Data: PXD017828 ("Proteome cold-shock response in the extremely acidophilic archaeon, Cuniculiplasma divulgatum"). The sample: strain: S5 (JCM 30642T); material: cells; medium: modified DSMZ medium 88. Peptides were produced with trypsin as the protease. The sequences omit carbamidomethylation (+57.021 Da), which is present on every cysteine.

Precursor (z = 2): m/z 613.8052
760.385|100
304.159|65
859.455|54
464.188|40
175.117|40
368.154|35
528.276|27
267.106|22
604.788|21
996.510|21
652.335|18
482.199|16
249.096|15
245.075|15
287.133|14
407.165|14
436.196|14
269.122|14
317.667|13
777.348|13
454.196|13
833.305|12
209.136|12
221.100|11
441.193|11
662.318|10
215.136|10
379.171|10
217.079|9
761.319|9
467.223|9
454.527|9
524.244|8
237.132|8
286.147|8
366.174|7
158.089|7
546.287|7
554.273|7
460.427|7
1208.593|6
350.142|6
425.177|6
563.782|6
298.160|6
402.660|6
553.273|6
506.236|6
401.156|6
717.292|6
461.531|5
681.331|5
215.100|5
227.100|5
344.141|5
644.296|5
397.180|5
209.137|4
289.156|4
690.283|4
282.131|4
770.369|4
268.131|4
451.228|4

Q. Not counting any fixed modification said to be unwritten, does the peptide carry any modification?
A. No modification to report.

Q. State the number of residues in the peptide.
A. Its length is 10 residues.

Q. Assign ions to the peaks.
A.
158.089,y1-NH3
175.117,y1
209.137,HV-CO internal
217.079,DE-CO internal
237.132,HV internal
245.075,DE internal
249.096,EH-H2O internal
267.106,EH internal
286.147,y2-H2O
287.133,y2-NH3
304.159,y2
350.142,b3-H2O
366.174,EHV internal
368.154,b3
451.228,HVVD internal
467.223,b4
528.276,y4-H2O
546.287,y4
554.273,y9-H2O++
604.788,parent-H2O++
644.296,y5-NH3
681.331,b6
760.385,y6
859.455,y7
996.510,y8

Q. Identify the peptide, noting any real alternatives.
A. {"TEHVVDEIER": "near certain, 99%"}

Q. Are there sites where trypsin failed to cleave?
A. No.

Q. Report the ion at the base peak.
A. What appears at m/z 760.385 is y6, namely the last 6 residues (VDEIER), charge 1+.

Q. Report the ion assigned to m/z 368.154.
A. Identity of m/z 368.154: b3 - the first 3 residues (TEH), charge 1+.

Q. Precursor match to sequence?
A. The mass error is +1.6 ppm, as the calculated m/z is 613.8042.